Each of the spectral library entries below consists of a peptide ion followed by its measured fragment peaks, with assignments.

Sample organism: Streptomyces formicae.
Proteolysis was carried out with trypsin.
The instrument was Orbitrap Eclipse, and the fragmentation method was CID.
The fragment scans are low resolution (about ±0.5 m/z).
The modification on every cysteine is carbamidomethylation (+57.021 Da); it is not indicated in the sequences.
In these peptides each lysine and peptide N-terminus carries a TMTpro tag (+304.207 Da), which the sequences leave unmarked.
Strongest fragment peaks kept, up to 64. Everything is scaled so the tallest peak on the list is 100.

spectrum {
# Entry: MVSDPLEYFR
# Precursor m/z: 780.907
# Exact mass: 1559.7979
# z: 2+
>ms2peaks
436.24 : 7 b1; 451.33 : 4
464.17 : 6; 468.17 : 2
485.24 : 4 y3; 499.28 : 3
535.31 : 3 b2; 563.32 : 3 y9(2+)
659.40 : 2; 664.38 : 3
665.43 : 2; 698.28 : 2
707.28 : 4; 720.35 : 4
731.71 : 3; 732.05 : 2
736.27 : 3; 737.39 : 91 b4
738.26 : 5 b4 isotope; 738.64 : 2
739.90 : 3; 745.35 : 3
745.95 : 9; 748.77 : 2
754.43 : 2; 757.10 : 2
758.24 : 3; 763.02 : 5
766.31 : 4; 768.99 : 2
772.17 : 3; 788.47 : 2
824.51 : 100 y6; 825.51 : 15 y6 isotope
838.96 : 3; 839.40 : 2
859.45 : 2; 889.43 : 2
889.90 : 2; 929.96 : 7
930.50 : 9 b6-17; 939.47 : 2 y7
955.53 : 3; 974.52 : 2
975.03 : 2; 997.45 : 2
999.52 : 3; 1026.33 : 3
1026.70 : 2; 1029.48 : 3
1076.62 : 6 b7; 1125.59 : 7 y9
1239.64 : 3 b8; 1331.58 : 2
1344.71 : 2; 1386.68 : 2 b9
1399.65 : 2; 1400.65 : 9
1401.66 : 7; 1402.69 : 4
1403.71 : 11; 1404.63 : 6
1405.67 : 8; 1406.66 : 8
}
Confidence: 99%

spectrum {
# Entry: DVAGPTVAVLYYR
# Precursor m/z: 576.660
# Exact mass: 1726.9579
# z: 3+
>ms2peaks
175.08 : 1 y1; 338.18 : 19 y2
338.87 : 1; 392.68 : 1
409.29 : 2; 414.25 : 6 b6-18(2+)
414.77 : 1; 423.34 : 8 b6(2+)
442.18 : 2 y7(2+); 449.78 : 8
450.40 : 2; 458.61 : 1
463.20 : 2; 463.76 : 70 b7-18(2+)
464.29 : 14; 464.80 : 1
472.14 : 2; 472.77 : 19 b7(2+)
473.28 : 6; 483.76 : 2
484.13 : 1; 484.71 : 2
499.32 : 14 b8-18(2+); 499.85 : 3
501.26 : 61 y3; 501.86 : 2
502.24 : 10; 508.28 : 69 b8(2+)
508.81 : 15; 516.33 : 2
519.68 : 4; 520.22 : 6
532.45 : 12 y9-18(2+); 541.28 : 11 y9(2+)
541.77 : 5; 548.99 : 11 b9-18(2+)
557.26 : 4; 557.92 : 97 b9(2+)
558.82 : 3; 560.73 : 7
561.22 : 3; 567.74 : 4
590.35 : 12 b3; 591.31 : 2 b3 isotope
605.39 : 3; 613.80 : 4
614.39 : 100 y4 or b10(2+); 615.08 : 34
647.35 : 15 b4; 648.25 : 1 b4 isotope
695.29 : 2; 695.85 : 23 b11(2+)
696.38 : 12; 713.42 : 35 y5
714.40 : 11 y5 isotope; 777.39 : 5 b12(2+)
777.89 : 3; 784.44 : 38 y6
785.45 : 12 y6 isotope; 827.54 : 3 b6-18
845.41 : 3 b6; 883.51 : 3 y7
1015.62 : 2 b8; 1039.46 : 1
}
Confidence: 99%

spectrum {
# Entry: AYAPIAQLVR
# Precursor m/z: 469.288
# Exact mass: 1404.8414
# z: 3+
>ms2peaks
274.20 : 17 y2; 275.23 : 6
293.92 : 22 y5(2+); 305.79 : 18
334.28 : 5; 354.17 : 37 b4(2+)
354.67 : 21; 355.13 : 5
387.23 : 10 y3; 388.33 : 14
388.79 : 8; 390.66 : 5
396.64 : 6; 397.17 : 12
398.77 : 99 y7(2+); 399.35 : 100
410.25 : 8; 410.73 : 26 b5(2+)
411.32 : 23; 420.81 : 9
432.54 : 19; 433.03 : 17
434.19 : 11; 434.78 : 10
437.55 : 14; 438.00 : 18
446.22 : 23; 446.68 : 37 b6(2+)
447.28 : 8; 448.95 : 8
449.33 : 9; 450.49 : 9
451.27 : 67; 452.20 : 12
453.25 : 15; 460.70 : 31
510.24 : 6; 510.78 : 12 b7(2+)
515.35 : 27 y4; 516.34 : 9 y4 isotope
518.28 : 10; 539.31 : 14 b2
540.20 : 6 b2 isotope; 560.64 : 6
564.37 : 8; 566.80 : 13
567.30 : 25 b8(2+); 567.97 : 6
585.33 : 6; 586.31 : 28 y5
587.34 : 17; 595.47 : 5
598.43 : 11; 598.94 : 9
610.33 : 78 b3; 611.30 : 40 b3 isotope
616.40 : 6 b9(2+); 616.88 : 5
656.46 : 5; 699.45 : 8 y6
700.51 : 8; 796.60 : 13 y7
797.44 : 9; 820.44 : 9 b5
}
Confidence: 99%

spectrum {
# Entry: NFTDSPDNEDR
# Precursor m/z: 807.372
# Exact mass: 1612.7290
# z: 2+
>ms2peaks
290.18 : 4 y2; 322.11 : 3
385.04 : 4; 419.25 : 5
427.08 : 12; 444.01 : 23
469.21 : 2; 505.12 : 3
533.22 : 26 y4; 534.11 : 3 y4 isotope
566.12 : 2; 580.05 : 3
596.17 : 13; 630.00 : 3
648.20 : 3 y5; 660.39 : 2
675.19 : 2; 676.97 : 3
683.11 : 2; 686.57 : 2
689.24 : 3; 692.96 : 3
693.33 : 3; 693.83 : 3
745.31 : 8 y6; 747.20 : 8
750.08 : 7; 750.50 : 8
762.37 : 9; 763.31 : 12
765.22 : 6; 767.38 : 6
771.26 : 14; 773.22 : 9
776.10 : 12; 777.34 : 10
780.31 : 9; 782.39 : 59 b4
784.67 : 7; 788.44 : 11
789.35 : 100; 790.31 : 18
798.29 : 15 parent-18(2+); 798.85 : 14
816.07 : 2; 825.13 : 3
825.61 : 2; 832.35 : 48 y7
833.34 : 4 y7 isotope; 869.45 : 5 b5
1081.54 : 28 b7; 1082.60 : 3 b7 isotope
1195.47 : 7; 1324.58 : 7 b9
1384.62 : 3; 1439.62 : 14 b10
1440.57 : 5 b10 isotope; 1452.58 : 5
1453.68 : 5; 1454.57 : 2
1455.58 : 5; 1456.58 : 2
1457.59 : 11; 1458.60 : 21
}
Confidence: 99%